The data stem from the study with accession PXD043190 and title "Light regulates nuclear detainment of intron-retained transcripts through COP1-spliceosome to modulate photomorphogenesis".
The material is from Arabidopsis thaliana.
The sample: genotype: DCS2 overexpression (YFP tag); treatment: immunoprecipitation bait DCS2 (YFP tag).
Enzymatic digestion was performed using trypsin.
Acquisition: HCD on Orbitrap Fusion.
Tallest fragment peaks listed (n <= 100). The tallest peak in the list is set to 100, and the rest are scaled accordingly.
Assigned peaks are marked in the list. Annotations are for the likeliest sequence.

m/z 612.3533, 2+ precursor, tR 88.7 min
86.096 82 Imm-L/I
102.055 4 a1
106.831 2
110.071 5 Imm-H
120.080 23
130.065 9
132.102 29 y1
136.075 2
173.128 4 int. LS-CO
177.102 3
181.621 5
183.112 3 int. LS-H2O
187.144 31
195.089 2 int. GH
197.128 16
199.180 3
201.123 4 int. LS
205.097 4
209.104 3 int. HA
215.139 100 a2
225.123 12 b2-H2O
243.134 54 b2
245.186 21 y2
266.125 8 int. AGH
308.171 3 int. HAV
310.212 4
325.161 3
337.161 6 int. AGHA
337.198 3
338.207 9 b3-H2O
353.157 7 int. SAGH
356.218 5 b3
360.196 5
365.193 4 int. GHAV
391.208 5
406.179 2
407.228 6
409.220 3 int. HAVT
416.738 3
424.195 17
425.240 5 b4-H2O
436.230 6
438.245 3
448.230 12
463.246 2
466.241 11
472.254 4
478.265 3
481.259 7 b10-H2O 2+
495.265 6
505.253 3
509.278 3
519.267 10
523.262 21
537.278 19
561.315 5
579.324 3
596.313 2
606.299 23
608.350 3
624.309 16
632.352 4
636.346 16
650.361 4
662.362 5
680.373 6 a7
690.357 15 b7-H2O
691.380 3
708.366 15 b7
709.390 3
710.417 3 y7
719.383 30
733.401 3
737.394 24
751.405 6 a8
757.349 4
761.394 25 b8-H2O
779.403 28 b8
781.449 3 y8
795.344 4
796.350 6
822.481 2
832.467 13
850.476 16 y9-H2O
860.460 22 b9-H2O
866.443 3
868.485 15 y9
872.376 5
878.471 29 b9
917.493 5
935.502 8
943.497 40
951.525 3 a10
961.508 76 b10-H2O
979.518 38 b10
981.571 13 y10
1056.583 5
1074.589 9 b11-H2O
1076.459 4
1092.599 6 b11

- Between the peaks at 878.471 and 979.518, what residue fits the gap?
  Gap of 101.047 observed, consistent with residue mass 101.048 for threonine (T).

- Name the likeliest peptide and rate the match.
  ELLSAGHAVTIL
Probability correct: 0.99

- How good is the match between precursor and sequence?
  Taking 612.3533 as the calculated m/z, the error equals -0.1 ppm.

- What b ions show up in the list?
  b2, b3, b7, b8, b9, b10 and b11.